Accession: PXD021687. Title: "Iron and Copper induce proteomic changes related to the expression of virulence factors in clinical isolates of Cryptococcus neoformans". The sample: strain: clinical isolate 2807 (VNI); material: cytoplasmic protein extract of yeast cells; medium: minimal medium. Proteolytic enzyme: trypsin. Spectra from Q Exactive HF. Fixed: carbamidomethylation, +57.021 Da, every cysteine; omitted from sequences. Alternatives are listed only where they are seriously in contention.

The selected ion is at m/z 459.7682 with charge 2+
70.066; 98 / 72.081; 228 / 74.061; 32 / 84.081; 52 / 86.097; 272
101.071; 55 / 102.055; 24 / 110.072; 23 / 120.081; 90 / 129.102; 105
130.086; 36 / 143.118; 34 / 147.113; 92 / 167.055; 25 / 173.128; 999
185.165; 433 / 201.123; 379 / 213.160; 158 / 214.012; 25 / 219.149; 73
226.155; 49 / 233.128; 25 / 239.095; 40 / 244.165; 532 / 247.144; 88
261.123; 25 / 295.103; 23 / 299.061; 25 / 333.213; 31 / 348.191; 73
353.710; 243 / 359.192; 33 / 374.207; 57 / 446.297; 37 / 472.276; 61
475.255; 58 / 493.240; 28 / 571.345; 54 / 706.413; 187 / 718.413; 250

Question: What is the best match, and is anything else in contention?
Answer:
1. TVFVIDPK	0.99

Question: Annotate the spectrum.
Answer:
| m/z | ion |
|---|---|
| 70.066 | imm. P |
| 72.081 | imm. V |
| 74.061 | a1 |
| 84.081 | imm. K-NH3 |
| 86.097 | imm. L/I |
| 120.081 | imm. F |
| 129.102 | y1-H2O |
| 130.086 | y1-NH3 |
| 147.113 | y1 |
| 173.128 | a2 |
| 185.165 | int VI-CO |
| 201.123 | b2 |
| 213.160 | int VI |
| 219.149 | int VF-CO |
| 226.155 | y2-H2O |
| 244.165 | y2 |
| 247.144 | int VF |
| 348.191 | b3 |
| 359.192 | y3 |
| 472.276 | y4 |
| 475.255 | int FVID |
| 571.345 | y5 |
| 718.413 | y6 |

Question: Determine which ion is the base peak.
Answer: The ion a2 accounts for m/z 173.128: the first 2 residues (TV), charge 1+, minus CO.